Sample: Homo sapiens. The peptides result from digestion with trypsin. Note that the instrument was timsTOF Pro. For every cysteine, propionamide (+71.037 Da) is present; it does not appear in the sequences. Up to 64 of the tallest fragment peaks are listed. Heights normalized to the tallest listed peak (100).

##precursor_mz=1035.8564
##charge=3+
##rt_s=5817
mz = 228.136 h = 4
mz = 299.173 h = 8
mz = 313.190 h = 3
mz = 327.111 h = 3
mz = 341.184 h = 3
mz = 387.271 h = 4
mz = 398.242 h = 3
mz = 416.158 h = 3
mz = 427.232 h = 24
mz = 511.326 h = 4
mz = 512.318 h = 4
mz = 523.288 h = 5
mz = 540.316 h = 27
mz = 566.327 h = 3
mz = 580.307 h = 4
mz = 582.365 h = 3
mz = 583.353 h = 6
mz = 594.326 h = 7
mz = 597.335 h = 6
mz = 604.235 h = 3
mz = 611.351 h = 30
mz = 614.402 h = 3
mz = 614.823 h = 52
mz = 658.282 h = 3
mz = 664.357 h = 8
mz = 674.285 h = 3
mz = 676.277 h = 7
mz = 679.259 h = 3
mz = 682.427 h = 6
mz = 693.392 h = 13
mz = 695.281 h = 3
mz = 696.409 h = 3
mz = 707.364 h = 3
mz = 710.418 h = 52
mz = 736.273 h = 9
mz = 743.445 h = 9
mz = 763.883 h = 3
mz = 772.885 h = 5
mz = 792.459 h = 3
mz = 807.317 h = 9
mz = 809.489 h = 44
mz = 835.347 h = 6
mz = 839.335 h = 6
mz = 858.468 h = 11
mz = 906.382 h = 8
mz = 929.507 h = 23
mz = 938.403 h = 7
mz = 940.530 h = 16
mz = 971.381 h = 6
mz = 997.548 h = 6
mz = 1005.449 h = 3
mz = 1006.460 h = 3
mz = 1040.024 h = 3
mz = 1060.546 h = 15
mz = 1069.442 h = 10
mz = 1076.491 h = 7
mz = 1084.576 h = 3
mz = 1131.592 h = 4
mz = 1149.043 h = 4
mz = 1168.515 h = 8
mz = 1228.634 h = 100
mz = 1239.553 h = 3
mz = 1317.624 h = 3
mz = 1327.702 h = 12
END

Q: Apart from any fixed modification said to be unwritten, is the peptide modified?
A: The answer is no.

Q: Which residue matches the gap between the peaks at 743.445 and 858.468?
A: The distance between the peaks is 115.023, which fits the residue mass of aspartate (D), 115.027.

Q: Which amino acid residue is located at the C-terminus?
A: That is arginine (R).

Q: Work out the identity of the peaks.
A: 387.271 = y3 +IVR, 614.402 = y5 +NI, 743.445 = y6 +E, 858.468 = y7 +D, 929.507 = y8 +A, 1060.546 = y9 +M, 1131.592 = y10 +A, 1228.634 = y11 +P, 614.823 = y11++, 1327.702 = y12 +V, 664.357 = y12++, 1149.043 = y22++, 228.136 = b2 +NI, 299.173 = b3 +A, 427.232 = b4 +Q, 540.316 = b5 +I, 611.351 = b6 +A, 710.418 = b7 +V, 809.489 = b8 +V, 940.530 = b9 +M, 997.548 = b10 +G, 1084.576 = b11 +S, 772.885 = y14-NH3++, 523.288 = b5-NH3, 594.326 = b6-NH3, 693.392 = b7-NH3, 792.459 = b8-NH3, 512.318 = a5, 682.427 = a7, 313.190 = internal IAQ

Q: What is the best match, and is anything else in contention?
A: NIAQIAVVMGSCTAGGAYVPAMADENIIVR - high

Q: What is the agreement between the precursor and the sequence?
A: The calculated m/z comes out at 1035.8558, for an error of +0.5 ppm.

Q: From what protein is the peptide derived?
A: Methylcrotonoyl-CoA carboxylase beta chain, mitochondrial (MCCC2, Q9HCC0), residues 205 to 234.